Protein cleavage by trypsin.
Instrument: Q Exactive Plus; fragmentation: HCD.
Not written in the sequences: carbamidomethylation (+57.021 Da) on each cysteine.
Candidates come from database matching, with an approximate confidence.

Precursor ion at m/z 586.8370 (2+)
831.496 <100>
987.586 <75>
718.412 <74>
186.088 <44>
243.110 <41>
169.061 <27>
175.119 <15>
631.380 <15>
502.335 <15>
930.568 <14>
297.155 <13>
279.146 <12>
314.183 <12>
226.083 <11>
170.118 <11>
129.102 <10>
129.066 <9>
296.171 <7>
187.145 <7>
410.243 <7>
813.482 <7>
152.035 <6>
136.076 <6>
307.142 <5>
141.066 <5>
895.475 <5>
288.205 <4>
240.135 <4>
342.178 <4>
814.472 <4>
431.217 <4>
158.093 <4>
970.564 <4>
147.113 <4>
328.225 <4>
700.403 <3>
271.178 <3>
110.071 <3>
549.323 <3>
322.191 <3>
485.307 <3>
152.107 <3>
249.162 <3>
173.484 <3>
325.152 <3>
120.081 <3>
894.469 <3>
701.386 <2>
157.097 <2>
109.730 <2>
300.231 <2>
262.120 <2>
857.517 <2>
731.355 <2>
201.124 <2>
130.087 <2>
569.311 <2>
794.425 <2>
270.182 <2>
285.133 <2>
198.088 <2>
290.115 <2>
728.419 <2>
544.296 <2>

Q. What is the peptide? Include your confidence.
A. GQGVLSEK[+86.0368]LR [probable]

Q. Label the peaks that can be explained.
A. 831.496 y6 | 987.586 y8 | 718.412 y5 | 186.088 b2 | 243.110 b3 | 169.061 b2-NH3 | 175.119 y1 | 631.380 y4 | 502.335 y3 | 930.568 y7 | 314.183 a4 | 226.083 b3-NH3 | 129.102 int. GV-CO | 813.482 y6-H2O | 288.205 y2 | 342.178 b4 | 814.472 y6-NH3 | 431.217 int. SEK[+86.0368] | 158.093 a2 | 970.564 y8-NH3 | 328.225 int. K[+86.0368]L | 700.403 y5-H2O | 271.178 y2-NH3 | 549.323 y9-H2O 2+ | 485.307 y3-NH3 | 325.152 b4-NH3 | 701.386 y5-NH3 | 157.097 int. GV | 300.231 int. K[+86.0368]L-CO | 201.124 int. LS | 270.182 int. GVL | 544.296 int. LSEK[+86.0368]

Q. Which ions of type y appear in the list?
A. y1, y2, y3, y4, y5, y6, y7 and y8.

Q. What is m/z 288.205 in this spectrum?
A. m/z 288.205 is assigned as y2, that is, the last 2 residues (LR), charge 1+.

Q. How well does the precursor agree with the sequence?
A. The computed m/z is 586.8353; the error is therefore +2.9 ppm.